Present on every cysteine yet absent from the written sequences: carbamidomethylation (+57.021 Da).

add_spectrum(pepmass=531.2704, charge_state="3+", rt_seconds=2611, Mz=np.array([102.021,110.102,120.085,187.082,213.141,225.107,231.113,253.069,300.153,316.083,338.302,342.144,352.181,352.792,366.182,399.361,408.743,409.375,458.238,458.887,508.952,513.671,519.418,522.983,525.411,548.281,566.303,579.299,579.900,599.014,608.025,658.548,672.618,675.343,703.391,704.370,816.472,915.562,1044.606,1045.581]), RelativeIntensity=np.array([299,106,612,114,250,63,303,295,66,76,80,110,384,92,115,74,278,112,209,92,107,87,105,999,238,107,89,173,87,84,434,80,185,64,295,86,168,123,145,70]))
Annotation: 366.18 -> b3 +DHL; 566.30 -> b5 +SL; 352.18 -> b6++ +H; 548.28 -> b5-H2O
Sequence: DHLSLHIVELGEET
Confidence: about even

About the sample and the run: Ions fragmented via HCD. Sample: chemically synthesised peptides.